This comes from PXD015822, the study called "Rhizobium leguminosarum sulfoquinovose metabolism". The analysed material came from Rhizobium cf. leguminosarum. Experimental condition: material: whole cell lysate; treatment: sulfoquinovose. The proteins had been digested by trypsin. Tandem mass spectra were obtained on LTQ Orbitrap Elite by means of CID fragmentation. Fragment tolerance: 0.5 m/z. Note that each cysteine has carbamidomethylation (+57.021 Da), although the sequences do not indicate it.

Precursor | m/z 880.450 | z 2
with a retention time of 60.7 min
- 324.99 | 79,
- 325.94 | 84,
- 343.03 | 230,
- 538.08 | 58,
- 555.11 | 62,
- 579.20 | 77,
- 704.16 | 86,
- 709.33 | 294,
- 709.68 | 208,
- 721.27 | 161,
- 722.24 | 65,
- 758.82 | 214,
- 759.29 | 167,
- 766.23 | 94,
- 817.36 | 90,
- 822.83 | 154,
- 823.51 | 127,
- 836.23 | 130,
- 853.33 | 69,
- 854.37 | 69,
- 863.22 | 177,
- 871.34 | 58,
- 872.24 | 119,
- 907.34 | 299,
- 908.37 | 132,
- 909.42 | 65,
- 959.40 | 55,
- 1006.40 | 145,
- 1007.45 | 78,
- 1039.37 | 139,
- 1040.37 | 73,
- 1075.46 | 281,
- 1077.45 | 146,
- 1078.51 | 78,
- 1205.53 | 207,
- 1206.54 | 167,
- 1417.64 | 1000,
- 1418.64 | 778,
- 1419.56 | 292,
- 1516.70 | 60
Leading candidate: DKVPDQAVADAAFAVSR
P(correct): 99%
Chemical formula: C76H122N22O26; Intensity explained: 75%; Cleavages seen: 10 of 16; Measured neutral mass: 1758.885 Da; Residues the ladder does not order: P4-D5, F13-R17
Peak identities: 579.20: y(5); 721.27: y(7) +AA; 836.23: y(8) +D; 907.34: y(9) +A; 1006.40: y(10) +V; 1077.45: y(11) +A; 1205.53: y(12) +Q; 1417.64: y(14) +PD; 709.33: y(14)++; 1516.70: y(15) +V; 758.82: y(15)++; 822.83: y(16)++ +K; 343.03: b(3) +DKV; 555.11: b(5) +PD; 853.33: b(8) +QAV; 1039.37: b(10) +AD; 704.16: y(7)-NH3; 324.99: b(3)-H2O; 325.94: b(3)-NH3; 538.08: b(5)-NH3; 871.34: parent-H2O++; 722.24: y(7) isotope; 908.37: y(9) isotope; 1007.45: y(10) isotope; 1040.37: b(10) isotope; 1078.51: y(11) isotope; 1206.54: y(12) isotope; 1418.64: y(14) isotope